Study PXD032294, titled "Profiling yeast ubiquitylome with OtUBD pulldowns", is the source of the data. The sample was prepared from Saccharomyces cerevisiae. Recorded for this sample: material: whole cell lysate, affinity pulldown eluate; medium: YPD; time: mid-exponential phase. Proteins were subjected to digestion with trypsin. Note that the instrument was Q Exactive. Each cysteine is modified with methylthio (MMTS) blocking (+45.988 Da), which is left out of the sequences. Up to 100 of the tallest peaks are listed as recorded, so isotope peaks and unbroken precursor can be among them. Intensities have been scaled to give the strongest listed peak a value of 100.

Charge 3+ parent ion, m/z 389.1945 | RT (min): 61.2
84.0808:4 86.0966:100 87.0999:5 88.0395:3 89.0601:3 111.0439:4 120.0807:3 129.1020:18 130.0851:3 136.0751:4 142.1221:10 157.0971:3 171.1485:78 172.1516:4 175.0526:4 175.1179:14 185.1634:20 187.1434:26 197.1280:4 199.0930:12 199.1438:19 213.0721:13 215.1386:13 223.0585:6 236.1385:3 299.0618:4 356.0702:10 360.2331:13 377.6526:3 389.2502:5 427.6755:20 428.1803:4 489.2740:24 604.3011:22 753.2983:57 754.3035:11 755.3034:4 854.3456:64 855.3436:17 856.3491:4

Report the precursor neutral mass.
Mass (neutral) 1164.562 Da, computed as (m/z − 1.00728) × 3.

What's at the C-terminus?
Arginine, i.e. R.

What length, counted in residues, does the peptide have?
It contains 10 residues.

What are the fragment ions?
- y1, 175.1179
- y3, 360.2331
- y4, 489.2740
- y5, 604.3011
- y6, 753.2983
- y7, 854.3456
- y7²⁺, 427.6755
- b2, 199.1438
- y4-H2O²⁺, 236.1385
- a2, 171.1485
- internal IT-CO, 187.1434
- internal IT-H2O, 197.1280
- internal IT, 215.1386
- K-NH3 immonium, 84.0808
- L/I immonium, 86.0966
- D immonium, 88.0395
- L/I immonium isotope, 87.0999
- a2 isotope, 172.1516
- y7²⁺ isotope, 428.1803
- y6 isotope, 754.3035
- y6 2nd isotope, 755.3034
- y7 isotope, 855.3436
- y7 2nd isotope, 856.3491

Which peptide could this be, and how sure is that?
{"VVITCDEGKR": "99%"}

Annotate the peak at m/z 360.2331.
It is y3 at m/z 360.2331: the last 3 residues (GKR), charge 1+.

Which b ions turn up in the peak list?
b2.

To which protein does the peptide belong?
Acetyl-coenzyme A synthetase 2 (ACS2, P52910), residues 197 to 206.

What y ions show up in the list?
y1, y3, y4, y5, y6 and y7.